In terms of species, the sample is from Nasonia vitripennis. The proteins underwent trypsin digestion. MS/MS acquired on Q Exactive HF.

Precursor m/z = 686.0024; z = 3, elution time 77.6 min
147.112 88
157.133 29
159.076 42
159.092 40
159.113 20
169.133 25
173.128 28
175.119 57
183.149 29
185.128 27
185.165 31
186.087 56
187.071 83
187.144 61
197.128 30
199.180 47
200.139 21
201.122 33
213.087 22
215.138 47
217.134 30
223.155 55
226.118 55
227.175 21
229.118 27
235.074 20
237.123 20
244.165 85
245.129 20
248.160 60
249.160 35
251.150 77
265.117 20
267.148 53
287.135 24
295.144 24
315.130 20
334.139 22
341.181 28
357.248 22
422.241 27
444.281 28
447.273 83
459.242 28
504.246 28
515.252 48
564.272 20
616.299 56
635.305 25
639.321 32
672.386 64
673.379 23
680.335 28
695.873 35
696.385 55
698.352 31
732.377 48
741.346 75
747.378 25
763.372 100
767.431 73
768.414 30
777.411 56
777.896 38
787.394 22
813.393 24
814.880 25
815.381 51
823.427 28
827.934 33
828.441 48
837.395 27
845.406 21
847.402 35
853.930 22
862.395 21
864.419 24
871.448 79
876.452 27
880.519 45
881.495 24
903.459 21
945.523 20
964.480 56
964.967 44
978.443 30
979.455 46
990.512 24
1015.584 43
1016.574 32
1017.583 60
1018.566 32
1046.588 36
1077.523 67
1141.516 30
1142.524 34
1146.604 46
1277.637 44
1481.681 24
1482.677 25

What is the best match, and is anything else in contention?
GAGESTYLMEHLATFTVTK [good, 90%]

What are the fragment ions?
147.112	y(1)
248.160	y(2)
696.385	y(6)
767.431	y(7)
880.519	y(8)
1017.583	y(9)
1146.604	y(10)
1277.637	y(11)
639.321	y(11)++
695.873	y(12)++
777.411	y(13)++
827.934	y(14)++
871.448	y(15)++
964.480	y(17)++
186.087	b(3)
315.130	b(4)
768.414	y(13)-H2O++
287.135	a(4)
680.335	precursor-NH3+++
828.441	y(14)++ isotope

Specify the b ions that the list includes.
b3 and b4.

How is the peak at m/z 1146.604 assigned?
The signal at m/z 1146.604 corresponds to y(10), namely the last 10 residues (EHLATFTVTK), charge 1+.